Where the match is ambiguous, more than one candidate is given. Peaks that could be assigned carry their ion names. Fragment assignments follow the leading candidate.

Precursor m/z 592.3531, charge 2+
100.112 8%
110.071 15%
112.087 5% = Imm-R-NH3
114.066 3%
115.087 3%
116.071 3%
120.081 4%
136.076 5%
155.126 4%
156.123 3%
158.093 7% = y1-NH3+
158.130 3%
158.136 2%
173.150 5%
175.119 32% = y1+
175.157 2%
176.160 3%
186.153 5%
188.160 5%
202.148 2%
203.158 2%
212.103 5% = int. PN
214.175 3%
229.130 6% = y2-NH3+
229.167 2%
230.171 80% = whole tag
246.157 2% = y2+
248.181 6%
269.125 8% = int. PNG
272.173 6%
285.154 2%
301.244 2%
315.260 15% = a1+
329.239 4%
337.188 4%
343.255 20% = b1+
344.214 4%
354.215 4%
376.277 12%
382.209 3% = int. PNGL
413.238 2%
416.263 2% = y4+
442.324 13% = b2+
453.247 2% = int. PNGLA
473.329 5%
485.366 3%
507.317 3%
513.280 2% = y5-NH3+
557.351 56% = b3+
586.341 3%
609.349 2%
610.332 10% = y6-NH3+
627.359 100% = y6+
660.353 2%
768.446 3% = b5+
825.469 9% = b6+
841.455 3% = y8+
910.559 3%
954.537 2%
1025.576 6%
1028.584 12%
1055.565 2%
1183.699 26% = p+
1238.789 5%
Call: (+229.16)-IVDPNGLAR [99%]
Modified residues: a TMT 6/10/11-plex tag on the N-terminus | Chemical formula: C49[13C]4H91N14[15N]O15 | Bond coverage: 7 of 8 | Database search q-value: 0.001 | Protein match: Transcription factor ETV6 (ETV6, P41212) | Residues: 370-378 | Species: Homo sapiens | Order not shown by the fragments: P4-N5

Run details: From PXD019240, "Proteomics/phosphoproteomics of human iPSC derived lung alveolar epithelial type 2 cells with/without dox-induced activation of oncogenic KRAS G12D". The sample is from Homo sapiens. Sample conditions: strain: iPSC line with NKX2-1 GFP and SFTPC tdTomato reporters; material: iPSC-derived alveolar epithelial type 2 cells; genotype: doxycycline-inducible KRAS G12D in AAVS1; extract: whole proteome; tmt mix: doxycycline vs vehicle. Proteolytic enzyme: trypsin. Instrument of acquisition: Q Exactive HF-X. Fragment m/z values are singly charged equivalents where a charge could be assigned, and as recorded otherwise.